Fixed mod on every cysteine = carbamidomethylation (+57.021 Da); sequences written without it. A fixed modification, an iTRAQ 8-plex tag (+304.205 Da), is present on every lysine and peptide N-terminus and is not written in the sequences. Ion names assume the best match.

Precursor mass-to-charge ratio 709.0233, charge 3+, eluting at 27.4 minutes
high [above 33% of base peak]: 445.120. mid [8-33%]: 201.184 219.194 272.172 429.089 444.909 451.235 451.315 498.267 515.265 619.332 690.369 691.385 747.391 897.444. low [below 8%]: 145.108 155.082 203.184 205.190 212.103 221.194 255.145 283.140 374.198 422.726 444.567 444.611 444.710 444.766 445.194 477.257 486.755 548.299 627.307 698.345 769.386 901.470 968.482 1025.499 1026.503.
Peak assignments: 272.172: y2 +PR; 498.267: y4 +PE; 627.307: y5 +E; 698.345: y6 +A; 769.386: y7 +A; 897.444: y9 +GA; 968.482: y10 +A; 1025.499: y11 +G; 477.257: b2 +GD; 548.299: b3 +A; 619.332: b4 +A; 690.369: b5 +A; 747.391: b6 +G; 901.470: b8 +PG; 255.145: y2-NH3; 212.103: GPG internal; 283.140: AGPG internal; 1026.503: y11+i
Top hit: GDAAAGPGAGAGAGAAAEPEPR (0.99)
Modifications: only the fixed ones
Bonds covered: 14 of 21
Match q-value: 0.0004

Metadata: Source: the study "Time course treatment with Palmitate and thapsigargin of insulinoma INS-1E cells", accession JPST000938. The sample analysed here came from Rattus rattus. The sample: material: INS-1E insulinoma cells; strain: INS-1E. Cleavage enzyme: trypsin. The spectra come from LTQ Orbitrap Velos, and fragmentation was by HCD.